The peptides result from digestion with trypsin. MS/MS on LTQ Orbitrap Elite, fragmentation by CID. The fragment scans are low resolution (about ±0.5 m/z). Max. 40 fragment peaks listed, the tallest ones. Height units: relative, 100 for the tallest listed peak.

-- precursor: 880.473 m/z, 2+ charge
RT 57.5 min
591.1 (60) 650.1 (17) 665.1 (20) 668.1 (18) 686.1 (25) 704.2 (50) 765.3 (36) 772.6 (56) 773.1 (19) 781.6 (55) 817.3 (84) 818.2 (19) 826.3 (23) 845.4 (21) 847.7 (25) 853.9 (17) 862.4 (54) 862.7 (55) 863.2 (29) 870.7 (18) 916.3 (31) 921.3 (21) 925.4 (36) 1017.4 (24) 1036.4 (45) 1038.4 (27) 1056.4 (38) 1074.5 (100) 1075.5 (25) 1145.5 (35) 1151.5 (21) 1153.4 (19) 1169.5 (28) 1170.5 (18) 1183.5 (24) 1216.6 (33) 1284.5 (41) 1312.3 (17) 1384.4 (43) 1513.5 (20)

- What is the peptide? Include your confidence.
  #1 LVTTEAAGTVIIDTNNK, probability 99%

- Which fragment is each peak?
  591.1 y5, 668.1 b7-H2O, 686.1 b7, 704.2 y6, 817.3 y7, 818.2 y7 iso1, 826.3 b9-H2O, 916.3 y8, 925.4 b10-H2O, 1017.4 y9, 1038.4 b11-H2O, 1056.4 b11, 1074.5 y10, 1075.5 y10 iso1, 1145.5 y11, 1151.5 b12-H2O, 1169.5 b12, 1170.5 b12 iso1, 1216.6 y12, 1284.5 b13

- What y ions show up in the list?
  y5, y6, y7, y8, y9, y10, y11 and y12.

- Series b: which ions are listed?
  b7, b11, b12 and b13.